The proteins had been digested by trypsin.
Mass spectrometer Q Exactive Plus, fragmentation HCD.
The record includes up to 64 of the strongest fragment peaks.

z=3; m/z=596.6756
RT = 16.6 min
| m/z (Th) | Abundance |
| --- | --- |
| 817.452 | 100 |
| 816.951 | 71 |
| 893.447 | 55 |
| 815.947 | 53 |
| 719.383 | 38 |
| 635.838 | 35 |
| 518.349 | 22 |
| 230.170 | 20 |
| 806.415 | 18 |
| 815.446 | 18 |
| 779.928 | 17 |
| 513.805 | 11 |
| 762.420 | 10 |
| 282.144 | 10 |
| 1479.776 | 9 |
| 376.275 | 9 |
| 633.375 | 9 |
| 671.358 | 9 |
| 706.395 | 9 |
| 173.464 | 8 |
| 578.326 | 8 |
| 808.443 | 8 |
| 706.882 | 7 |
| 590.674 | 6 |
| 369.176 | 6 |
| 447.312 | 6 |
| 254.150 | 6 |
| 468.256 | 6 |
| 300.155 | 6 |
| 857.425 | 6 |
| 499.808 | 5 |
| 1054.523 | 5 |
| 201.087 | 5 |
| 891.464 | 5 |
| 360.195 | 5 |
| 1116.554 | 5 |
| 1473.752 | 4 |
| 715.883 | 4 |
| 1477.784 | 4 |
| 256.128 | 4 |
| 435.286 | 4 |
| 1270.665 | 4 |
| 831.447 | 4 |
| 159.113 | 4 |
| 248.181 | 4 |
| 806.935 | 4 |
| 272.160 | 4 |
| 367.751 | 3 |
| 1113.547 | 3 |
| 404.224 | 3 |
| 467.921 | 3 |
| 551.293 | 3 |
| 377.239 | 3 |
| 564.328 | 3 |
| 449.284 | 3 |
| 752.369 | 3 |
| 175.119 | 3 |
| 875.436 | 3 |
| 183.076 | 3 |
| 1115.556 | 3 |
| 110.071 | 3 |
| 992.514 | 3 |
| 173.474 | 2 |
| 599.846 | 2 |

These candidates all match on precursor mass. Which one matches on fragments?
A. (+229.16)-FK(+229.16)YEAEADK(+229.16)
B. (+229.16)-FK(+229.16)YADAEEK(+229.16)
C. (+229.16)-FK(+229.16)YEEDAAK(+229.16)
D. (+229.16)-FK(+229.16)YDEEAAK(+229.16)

C
b and y ions matched in the spectrum: 10 for A, 8 for B, 17 for C and 13 for D.

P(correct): 99%
Ion assignments: b6++ = 635.838, y3 = 518.349, intact tag = 230.170, b4++ = 513.805, y5 = 762.420, y1 = 376.275, y4 = 633.375, b7++ = 671.358, y8++ = 706.395, b5++ = 578.326, b8++ = 706.882, precursor-H2O+++ = 590.674, y2 = 447.312, y7 = 1054.523, y6 = 891.464, b6 = 1270.665, b2++ = 367.751, b1 = 377.239, b3++ = 449.284